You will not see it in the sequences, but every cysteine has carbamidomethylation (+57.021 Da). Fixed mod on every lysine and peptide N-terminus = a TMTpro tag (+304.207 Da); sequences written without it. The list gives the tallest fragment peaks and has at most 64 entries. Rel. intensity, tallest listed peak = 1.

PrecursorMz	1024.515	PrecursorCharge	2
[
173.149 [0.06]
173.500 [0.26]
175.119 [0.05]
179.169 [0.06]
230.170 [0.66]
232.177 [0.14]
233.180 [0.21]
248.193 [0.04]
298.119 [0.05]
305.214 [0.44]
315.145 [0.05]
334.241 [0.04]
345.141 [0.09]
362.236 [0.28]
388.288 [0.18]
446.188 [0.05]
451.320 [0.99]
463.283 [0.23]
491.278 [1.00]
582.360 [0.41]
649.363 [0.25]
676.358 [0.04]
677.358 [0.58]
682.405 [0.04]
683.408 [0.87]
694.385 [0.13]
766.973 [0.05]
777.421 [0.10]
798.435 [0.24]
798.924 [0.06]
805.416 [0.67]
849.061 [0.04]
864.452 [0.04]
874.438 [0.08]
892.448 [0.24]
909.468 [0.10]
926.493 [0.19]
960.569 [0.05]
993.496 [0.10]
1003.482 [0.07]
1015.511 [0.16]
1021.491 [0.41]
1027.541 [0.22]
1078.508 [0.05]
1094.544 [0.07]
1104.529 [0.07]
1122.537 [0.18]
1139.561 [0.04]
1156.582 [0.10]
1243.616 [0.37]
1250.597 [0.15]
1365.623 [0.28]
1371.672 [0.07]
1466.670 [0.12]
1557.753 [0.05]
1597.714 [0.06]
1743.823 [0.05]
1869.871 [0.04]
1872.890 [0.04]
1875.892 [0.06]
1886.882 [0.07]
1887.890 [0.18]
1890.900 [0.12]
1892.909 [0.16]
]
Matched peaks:
- y1 +K, 451.320
- y2 +M, 582.360
- y3 +T, 683.408
- y4 +D, 798.435
- y5 +Q, 926.493
- y6 +T, 1027.541
- y7 +E, 1156.582
- y8 +S, 1243.616
- y9 +Q, 1371.672
- y10 +W, 1557.753
- b1 +G, 362.236
- b2 +E, 491.278
- b3 +W, 677.358
- b4 +Q, 805.416
- b5 +S, 892.448
- b6 +E, 1021.491
- b7 +T, 1122.537
- b8 +Q, 1250.597
- b9 +D, 1365.623
- b10 +T, 1466.670
- b11 +M, 1597.714
- y5-NH3, 909.468
- y7-NH3, 1139.561
- b5-H2O, 874.438
- b6-H2O, 1003.482
- b7-H2O, 1104.529
- a1, 334.241
- a2, 463.283
- a3, 649.363
- a4, 777.421
- a5, 864.452
- a6, 993.496
- a7, 1094.544
- prec-H2O²⁺, 1015.511
- int(WQ), 315.145
- int(QSE), 345.141
- int(QSET), 446.188
- cleaved tag, 305.214
Peptide: GEWQSETQDTMK
Probability correct: 0.99
Modified residues: only the fixed ones; Elemental formula: C75[13C]14H140N18[15N]4O30S; Calculated mass: 2047.0178 Da; Share of listed intensity explained: 77%; Bonds covered: 11 of 11; Protein match: Gamma-aminobutyric acid type B receptor subunit 1 (Gabbr1, Q9Z0U4); Precursor neutral mass: 2047.015 Da; Stretches of unproven order: none

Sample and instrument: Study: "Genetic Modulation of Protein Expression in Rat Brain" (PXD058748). The specimen is from Rattus norvegicus. Sample details: material: whole brain. Digestion was done with trypsin. Instrument: Orbitrap Fusion; fragmentation: HCD.